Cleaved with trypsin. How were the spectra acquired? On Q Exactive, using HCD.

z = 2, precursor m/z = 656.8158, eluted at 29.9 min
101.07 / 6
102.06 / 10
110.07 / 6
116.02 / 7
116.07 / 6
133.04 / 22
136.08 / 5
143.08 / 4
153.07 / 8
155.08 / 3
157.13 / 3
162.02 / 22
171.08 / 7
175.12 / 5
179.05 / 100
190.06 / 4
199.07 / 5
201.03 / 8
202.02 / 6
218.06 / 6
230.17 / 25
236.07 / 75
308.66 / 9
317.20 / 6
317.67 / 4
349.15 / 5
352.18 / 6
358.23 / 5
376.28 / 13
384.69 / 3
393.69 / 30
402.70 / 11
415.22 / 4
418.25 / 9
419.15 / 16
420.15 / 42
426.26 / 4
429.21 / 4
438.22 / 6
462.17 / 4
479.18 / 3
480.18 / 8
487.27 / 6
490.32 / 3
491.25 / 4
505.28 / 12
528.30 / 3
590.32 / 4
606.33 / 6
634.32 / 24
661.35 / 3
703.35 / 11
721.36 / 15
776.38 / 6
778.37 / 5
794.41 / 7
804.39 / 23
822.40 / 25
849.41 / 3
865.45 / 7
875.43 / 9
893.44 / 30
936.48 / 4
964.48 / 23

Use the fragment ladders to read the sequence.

Neutral precursor mass: 1311.617 Da, from m/z 656.8158 at charge 2+.

y ladder from the C-terminus, baseline water + proton = 19.018:
y1 179.05: +160.03 = C(+57.02)
y2 236.07: +57.02 = G
y3 349.15: +113.08 = L/I
End of the y ladder to MH+: 963.47 = a stretch of undetermined residues

b-ion ladder, read starting at the N-terminus, from a single proton (1.007):
b1 317.20: +316.19 = S with the terminal +229.16
b2 418.25: +101.05 = T
b3 505.28: +87.03 = S
b4 634.32: +129.04 = E
b5 721.36: +87.04 = S
b6 822.40: +101.04 = T
b7 893.44: +71.04 = A
b8 964.48: +71.04 = A
Delta (MH+ - H2O - last b): 330.13 = a stretch of undetermined residues

The peptide in the match is [TMT6plex]-STSESTAALGC[Carbamidomethyl], at 1311.618 Da by calculation. The mass differences alone cannot distinguish L from I.

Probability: 99%
Ions assigned:
179.05 → y1
236.07 → y2
893.44 → b7
230.17 → tag ion
822.40 → b6
634.32 → b4
804.39 → b6-H2O
964.48 → b8
133.04 → imm C(cam)
721.36 → b5
505.28 → b3
703.35 → b5-H2O
102.06 → imm E
418.25 → b2
875.43 → b7-H2O
865.45 → a7
794.41 → a6
487.27 → b3-H2O
317.20 → b1
218.06 → y2-H2O
606.33 → a4
349.15 → y3
936.48 → a8
143.08 → int(AA)